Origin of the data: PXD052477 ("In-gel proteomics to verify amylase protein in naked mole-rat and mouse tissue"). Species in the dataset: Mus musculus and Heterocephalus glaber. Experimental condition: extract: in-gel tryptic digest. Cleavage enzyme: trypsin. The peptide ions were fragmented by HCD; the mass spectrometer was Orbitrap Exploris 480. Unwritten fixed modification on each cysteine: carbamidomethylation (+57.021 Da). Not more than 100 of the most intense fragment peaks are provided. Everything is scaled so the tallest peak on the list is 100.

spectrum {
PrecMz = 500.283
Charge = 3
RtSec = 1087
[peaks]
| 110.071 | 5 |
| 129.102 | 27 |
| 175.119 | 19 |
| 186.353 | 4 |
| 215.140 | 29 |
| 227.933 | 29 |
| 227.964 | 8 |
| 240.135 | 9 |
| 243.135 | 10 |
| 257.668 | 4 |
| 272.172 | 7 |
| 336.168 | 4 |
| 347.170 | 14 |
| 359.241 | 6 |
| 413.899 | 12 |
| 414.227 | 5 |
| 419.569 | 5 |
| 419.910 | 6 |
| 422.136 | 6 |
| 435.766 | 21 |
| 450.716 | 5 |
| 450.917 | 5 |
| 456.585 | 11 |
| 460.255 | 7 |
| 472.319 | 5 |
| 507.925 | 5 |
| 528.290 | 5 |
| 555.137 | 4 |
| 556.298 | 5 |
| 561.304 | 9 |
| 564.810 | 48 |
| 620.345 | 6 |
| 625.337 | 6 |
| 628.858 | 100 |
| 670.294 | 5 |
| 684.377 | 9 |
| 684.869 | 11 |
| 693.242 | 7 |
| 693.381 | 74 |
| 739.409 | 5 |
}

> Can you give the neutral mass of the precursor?
Evaluating 3 × (m/z − 1.00728) gives 1497.827 Da.

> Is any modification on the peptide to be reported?
Nope.

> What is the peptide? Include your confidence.
LEKEENRQILAR
Reliability: 99%
Close rivals: nothing close

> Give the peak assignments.
y10++: 628.858
y11++: 693.381
y9++: 564.810
a2: 215.140
y7++: 435.766
y1: 175.119
y11-NH3++: 684.869
b2: 243.135
y11-H2O++: 684.377
y10-NH3++: 620.345
y3: 359.241
y9-NH3++: 556.298

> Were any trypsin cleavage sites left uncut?
Missed sites: 2, after K3 and R7.

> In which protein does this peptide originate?
cAMP-dependent protein kinase type I-beta regulatory subunit (Prkar1b, P12849, Mus musculus), residues 57 to 68 (shared; other genes: 2).

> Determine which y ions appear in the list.
y1, y3, y7, y9, y10 and y11.

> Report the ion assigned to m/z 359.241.
Identity of m/z 359.241: y3 - the last 3 residues (LAR), charge 1+.